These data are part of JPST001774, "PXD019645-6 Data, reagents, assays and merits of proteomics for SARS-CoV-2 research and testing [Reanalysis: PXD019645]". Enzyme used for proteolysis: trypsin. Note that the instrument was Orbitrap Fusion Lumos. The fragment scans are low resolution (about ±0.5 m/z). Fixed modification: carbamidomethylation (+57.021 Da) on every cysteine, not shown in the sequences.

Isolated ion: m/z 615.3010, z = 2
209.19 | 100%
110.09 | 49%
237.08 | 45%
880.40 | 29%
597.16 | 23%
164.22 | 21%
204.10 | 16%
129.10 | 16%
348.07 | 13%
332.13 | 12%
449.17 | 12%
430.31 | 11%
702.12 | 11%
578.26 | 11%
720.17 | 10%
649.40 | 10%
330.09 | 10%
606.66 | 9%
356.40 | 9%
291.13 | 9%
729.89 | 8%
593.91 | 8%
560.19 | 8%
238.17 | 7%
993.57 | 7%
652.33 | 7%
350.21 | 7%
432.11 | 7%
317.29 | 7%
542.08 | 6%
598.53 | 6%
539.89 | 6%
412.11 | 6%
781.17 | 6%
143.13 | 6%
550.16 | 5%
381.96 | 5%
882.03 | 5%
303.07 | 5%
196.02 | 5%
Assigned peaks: y2 204.10, y3 291.13, y4 348.07, y5 449.17, y6 578.26, y7 649.40, y9 880.40, y10 993.57, b2 237.08, b3 350.21, b6 652.33, y1-H2O 129.10, y4-H2O 330.09, y6-H2O 560.19, b3-H2O 332.13, a2 209.19
Putative peptide: HVLCAAETGSGK
Probability: 99%
Chemical formula: C50H84N16O18S
Theoretical neutral mass: 1228.5870 Da
Intensity explained: 56%
Cleavages seen: 8 of 11
Neutral mass: 1228.587 Da